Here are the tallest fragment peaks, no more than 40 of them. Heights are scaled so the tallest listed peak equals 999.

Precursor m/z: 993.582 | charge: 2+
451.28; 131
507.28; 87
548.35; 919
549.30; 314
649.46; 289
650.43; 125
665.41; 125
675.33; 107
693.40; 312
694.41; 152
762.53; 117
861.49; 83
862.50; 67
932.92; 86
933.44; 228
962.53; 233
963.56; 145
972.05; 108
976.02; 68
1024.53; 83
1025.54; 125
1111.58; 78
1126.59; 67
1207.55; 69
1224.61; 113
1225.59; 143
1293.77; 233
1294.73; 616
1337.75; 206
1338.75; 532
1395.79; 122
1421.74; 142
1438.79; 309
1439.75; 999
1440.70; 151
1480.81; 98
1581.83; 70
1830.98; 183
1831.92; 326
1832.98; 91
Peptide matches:
1) [+304.2071]-TTWPAYSLLTPK[+304.2071] (0.99)
Mods: a TMTpro tag on the N-terminus and a TMTpro tag on K12; Bond coverage: 9 of 11; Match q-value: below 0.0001; Protein match: Alpha-1,2-mannosidase (KY5_6162c, A0A291QH95); Location: 736-747; Organism: Streptomyces formicae; Measured neutral mass: 1985.149 Da; Residues whose order the peaks leave open: T1-T2, P4-A5
Peak assignments:
| m/z | ion |
|---|---|
| 451.28 | y1 |
| 507.28 | b2 |
| 548.35 | y2 |
| 549.30 | y2 M+1 |
| 649.46 | y3 |
| 650.43 | y3 M+1 |
| 665.41 | a3 |
| 675.33 | b3-H2O |
| 693.40 | b3 |
| 694.41 | b3 M+1 |
| 762.53 | y4 |
| 861.49 | b5 |
| 962.53 | y6 |
| 963.56 | y6 M+1 |
| 1024.53 | b6 |
| 1111.58 | b7 |
| 1207.55 | b8-NH3 |
| 1224.61 | b8 |
| 1293.77 | y9 |
| 1337.75 | b9 |
| 1421.74 | b10-NH3 |
| 1438.79 | b10 |

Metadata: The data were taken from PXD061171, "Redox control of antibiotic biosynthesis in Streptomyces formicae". Organism of origin: Streptomyces formicae. Experimental condition: material: whole-cell biomass; medium: SFM agar; time: 5 days growth. The peptides come from proteins digested with trypsin. Fragmentation was carried out by CID, with Orbitrap Eclipse as the instrument. MS2 resolution: low (0.5 m/z tolerance).